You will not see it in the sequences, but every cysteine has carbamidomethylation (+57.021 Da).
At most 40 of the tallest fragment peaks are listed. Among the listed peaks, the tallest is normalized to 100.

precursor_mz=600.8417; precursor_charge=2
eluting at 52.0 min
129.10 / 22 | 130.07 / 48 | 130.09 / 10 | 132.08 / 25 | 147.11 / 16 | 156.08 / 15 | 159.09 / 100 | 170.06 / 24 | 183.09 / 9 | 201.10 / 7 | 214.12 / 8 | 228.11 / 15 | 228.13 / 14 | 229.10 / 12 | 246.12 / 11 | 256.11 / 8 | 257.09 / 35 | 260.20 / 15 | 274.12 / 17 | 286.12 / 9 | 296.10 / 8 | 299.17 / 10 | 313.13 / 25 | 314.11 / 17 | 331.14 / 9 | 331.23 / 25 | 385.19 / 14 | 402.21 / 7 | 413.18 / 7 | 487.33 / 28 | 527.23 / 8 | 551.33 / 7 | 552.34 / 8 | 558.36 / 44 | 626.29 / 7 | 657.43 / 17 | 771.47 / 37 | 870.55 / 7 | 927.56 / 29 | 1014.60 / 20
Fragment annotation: [(147.11, "y1"), (260.20, "y2"), (331.23, "y3"), (487.33, "y5"), (558.36, "y6"), (657.43, "y7"), (771.47, "y8"), (870.55, "y9"), (927.56, "y10"), (1014.60, "y11"), (274.12, "b2"), (331.14, "b3"), (129.10, "y1-H2O"), (130.09, "y1-NH3"), (256.11, "b2-H2O"), (313.13, "b3-H2O"), (527.23, "b5-NH3"), (626.29, "b6-NH3"), (246.12, "a2"), (214.12, "internal VN"), (228.13, "internal VAG"), (299.17, "internal AGVA"), (159.09, "imm W")]
Candidates:
1. WSGVNVAGVALK (confident, 99%)
Mods: none | Calculated mass: 1199.6663 Da | Intensity explained: 65% | Backbone bonds with an ion: 10 of 11 | Organism: Homo sapiens | Observed mass: 1199.669 Da

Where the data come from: The sample under study is from Homo sapiens. Spectra were acquired by HCD fragmentation.